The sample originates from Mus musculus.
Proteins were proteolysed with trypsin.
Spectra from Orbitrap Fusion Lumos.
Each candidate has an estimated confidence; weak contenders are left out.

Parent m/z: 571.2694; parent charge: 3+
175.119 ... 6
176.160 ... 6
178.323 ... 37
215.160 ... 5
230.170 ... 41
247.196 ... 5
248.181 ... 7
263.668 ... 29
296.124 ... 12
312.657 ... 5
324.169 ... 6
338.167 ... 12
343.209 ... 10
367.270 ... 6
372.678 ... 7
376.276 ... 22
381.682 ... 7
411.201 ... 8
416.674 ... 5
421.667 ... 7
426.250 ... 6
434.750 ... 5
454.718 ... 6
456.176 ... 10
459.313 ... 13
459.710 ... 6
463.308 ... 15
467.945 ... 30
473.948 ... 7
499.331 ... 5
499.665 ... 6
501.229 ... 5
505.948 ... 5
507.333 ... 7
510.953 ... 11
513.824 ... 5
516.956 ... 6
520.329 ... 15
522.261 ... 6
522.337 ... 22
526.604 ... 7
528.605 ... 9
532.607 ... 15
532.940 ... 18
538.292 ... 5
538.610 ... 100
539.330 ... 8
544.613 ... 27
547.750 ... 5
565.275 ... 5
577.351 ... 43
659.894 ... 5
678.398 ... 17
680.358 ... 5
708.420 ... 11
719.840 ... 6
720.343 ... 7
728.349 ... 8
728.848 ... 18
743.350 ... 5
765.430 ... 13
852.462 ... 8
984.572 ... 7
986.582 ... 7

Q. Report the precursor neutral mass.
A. 1710.786 Da. Working: subtract the proton mass 1.00728 from the m/z, then multiply by 3.

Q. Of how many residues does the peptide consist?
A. It has 12 residues.

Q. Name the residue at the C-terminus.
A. K, that is, lysine.

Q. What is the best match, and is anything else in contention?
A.
1. [TMT6plex]-RAS[Phospho]C[Methylthio]SSSTGGSK[TMT6plex] - very high

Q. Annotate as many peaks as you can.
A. {"230.170": "whole tag", "263.668": "b(3)-98(2+)", "312.657": "b(3)(2+)", "338.167": "b(4)-98(2+)", "376.276": "y(1)", "381.682": "b(5)-98(2+)", "421.667": "b(5)-18(2+)", "463.308": "y(2)", "520.329": "y(3)", "538.610": "precursor-98(3+)", "547.750": "b(9)-98(2+)", "577.351": "y(4)", "678.398": "y(5)", "765.430": "y(6)", "852.462": "y(7)"}

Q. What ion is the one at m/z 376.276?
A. The identity of the m/z 376.276 peak is y(1): the last residue (K), charge 1+.

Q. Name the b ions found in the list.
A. b3.

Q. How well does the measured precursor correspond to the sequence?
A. Computed m/z 571.2685, giving +1.6 ppm error.

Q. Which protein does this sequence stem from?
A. Glycogen [starch] synthase, muscle (Gys1, Q9Z1E4), residues 696 to 707.